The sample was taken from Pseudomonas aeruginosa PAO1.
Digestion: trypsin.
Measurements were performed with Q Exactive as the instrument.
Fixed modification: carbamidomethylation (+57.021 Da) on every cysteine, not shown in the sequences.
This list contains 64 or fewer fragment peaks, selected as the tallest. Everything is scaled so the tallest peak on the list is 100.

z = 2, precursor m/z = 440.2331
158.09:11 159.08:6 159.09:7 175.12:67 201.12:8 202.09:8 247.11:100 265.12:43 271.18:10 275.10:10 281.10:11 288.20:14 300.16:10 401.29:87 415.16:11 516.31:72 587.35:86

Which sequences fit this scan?
* EYADLLR - very strong, 99%

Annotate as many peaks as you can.
175.12 (y1 +R) | 288.20 (y2 +L) | 401.29 (y3 +L) | 516.31 (y4 +D) | 587.35 (y5 +A) | 158.09 (y1-NH3) | 271.18 (y2-NH3) | 275.10 (b2-H2O) | 265.12 (a2) | 300.16 (internal ADL)

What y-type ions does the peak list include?
y1, y2, y3, y4 and y5.

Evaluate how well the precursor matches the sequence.
The mass error is +2.1 ppm, as the calculated m/z is 440.2322.

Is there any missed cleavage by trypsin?
There are none.

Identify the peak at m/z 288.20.
The peak at m/z 288.20 comes from y2, that is, the last 2 residues (LR), charge 1+.